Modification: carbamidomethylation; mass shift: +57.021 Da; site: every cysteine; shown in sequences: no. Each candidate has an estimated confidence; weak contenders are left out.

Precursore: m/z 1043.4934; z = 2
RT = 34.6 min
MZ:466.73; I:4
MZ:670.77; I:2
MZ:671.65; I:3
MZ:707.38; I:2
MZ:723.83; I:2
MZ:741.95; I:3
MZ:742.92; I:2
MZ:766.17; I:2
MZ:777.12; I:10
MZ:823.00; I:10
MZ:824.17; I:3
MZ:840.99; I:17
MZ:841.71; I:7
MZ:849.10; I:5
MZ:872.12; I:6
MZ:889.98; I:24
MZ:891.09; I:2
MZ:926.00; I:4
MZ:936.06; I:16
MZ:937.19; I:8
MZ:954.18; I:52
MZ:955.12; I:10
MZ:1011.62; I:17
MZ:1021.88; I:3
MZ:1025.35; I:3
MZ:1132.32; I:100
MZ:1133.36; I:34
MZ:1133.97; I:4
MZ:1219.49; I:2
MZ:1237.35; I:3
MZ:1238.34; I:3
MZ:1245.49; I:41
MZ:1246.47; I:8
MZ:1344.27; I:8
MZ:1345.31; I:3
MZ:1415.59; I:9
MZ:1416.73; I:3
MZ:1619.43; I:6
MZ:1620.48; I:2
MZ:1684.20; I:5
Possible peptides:
  M[Oxidation]M[Oxidation]GDGFAVIPADGNIYSPAK, 90%
Modified residues: oxidation on M1 and oxidation on M2
Chemical formula: C91H140N22O30S2
Theoretical neutral mass: 2084.9547 Da
Share of listed intensity explained: 79%
Cleavages seen: 6 of 19
Protein: PTS system glucose-specific IIA component (C8U37_105127, A0A2T5IN44)
Protein's organism: Trichococcus patagoniensis
Stretches of unproven order: M1-D4, G5-F6, P10-D12, G13-K20
Assignments:
MZ:466.73; I:4; annotation:b4
MZ:670.77; I:2; annotation:b6
MZ:671.65; I:3; annotation:?
MZ:707.38; I:2; annotation:?
MZ:723.83; I:2; annotation:b7-H2O
MZ:741.95; I:3; annotation:b7
MZ:742.92; I:2; annotation:?
MZ:766.17; I:2; annotation:?
MZ:777.12; I:10; annotation:?
MZ:823.00; I:10; annotation:b8-H2O
MZ:824.17; I:3; annotation:b8-H2O 13C
MZ:840.99; I:17; annotation:b8
MZ:841.71; I:7; annotation:?
MZ:849.10; I:5; annotation:y8
MZ:872.12; I:6; annotation:?
MZ:889.98; I:24; annotation:?
MZ:891.09; I:2; annotation:?
MZ:926.00; I:4; annotation:a9
MZ:936.06; I:16; annotation:b9-H2O
MZ:937.19; I:8; annotation:b9-H2O 13C
MZ:954.18; I:52; annotation:b9
MZ:955.12; I:10; annotation:b9 13C
MZ:1011.62; I:17; annotation:?
MZ:1021.88; I:3; annotation:?
MZ:1025.35; I:3; annotation:?
MZ:1132.32; I:100; annotation:y11
MZ:1133.36; I:34; annotation:y11 13C
MZ:1133.97; I:4; annotation:?
MZ:1219.49; I:2; annotation:?
MZ:1237.35; I:3; annotation:b12
MZ:1238.34; I:3; annotation:?
MZ:1245.49; I:41; annotation:y12
MZ:1246.47; I:8; annotation:y12 13C
MZ:1344.27; I:8; annotation:y13
MZ:1345.31; I:3; annotation:y13 13C
MZ:1415.59; I:9; annotation:y14
MZ:1416.73; I:3; annotation:y14 13C
MZ:1619.43; I:6; annotation:y16
MZ:1620.48; I:2; annotation:y16 13C
MZ:1684.20; I:5; annotation:?

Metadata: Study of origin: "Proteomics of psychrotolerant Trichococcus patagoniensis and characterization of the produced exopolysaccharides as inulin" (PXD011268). Organism of origin: Trichococcus patagoniensis. Sample details: strain: DSM 18806T; material: cells; treatment: growth at 0 °C; extract: French press lysate, in-gel tryptic digest; fraction: gel slice d. Enzymatic digestion was performed using trypsin. Setup: LTQ Orbitrap, CID. Fragment masses are of low resolution, good to about 0.5 m/z.